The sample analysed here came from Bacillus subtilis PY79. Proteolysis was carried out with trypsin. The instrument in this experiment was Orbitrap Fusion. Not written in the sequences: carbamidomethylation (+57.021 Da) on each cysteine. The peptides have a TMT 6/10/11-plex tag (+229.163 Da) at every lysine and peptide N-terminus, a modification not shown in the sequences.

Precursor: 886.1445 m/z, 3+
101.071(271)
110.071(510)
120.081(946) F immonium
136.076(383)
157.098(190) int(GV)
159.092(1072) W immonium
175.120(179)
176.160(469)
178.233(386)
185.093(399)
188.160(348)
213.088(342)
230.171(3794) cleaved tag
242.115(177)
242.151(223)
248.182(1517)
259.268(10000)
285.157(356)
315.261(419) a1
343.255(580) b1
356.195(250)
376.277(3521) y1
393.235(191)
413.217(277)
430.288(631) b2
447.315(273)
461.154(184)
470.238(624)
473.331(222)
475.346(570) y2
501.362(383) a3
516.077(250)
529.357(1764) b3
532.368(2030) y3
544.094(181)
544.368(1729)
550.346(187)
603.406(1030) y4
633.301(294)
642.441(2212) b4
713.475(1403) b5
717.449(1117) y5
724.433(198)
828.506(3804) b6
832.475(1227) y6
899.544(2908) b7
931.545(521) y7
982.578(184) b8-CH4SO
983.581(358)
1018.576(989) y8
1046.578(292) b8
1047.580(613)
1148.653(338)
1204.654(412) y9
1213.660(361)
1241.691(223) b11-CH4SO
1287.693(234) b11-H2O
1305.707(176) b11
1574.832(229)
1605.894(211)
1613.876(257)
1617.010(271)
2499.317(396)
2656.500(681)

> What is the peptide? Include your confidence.
LSVIADAM[Oxidation]TTGFWSVDNAGVK
Estimated probability: 0.99
Other contenders: none

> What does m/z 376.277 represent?
The ion observed at m/z 376.277 is y1. It represents the last residue (K), charge 1+.

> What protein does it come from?
Uncharacterized zinc-type alcohol dehydrogenase-like protein AdhB (adhB, O06012), residues 157 to 177.

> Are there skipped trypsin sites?
Missed cleavages: none.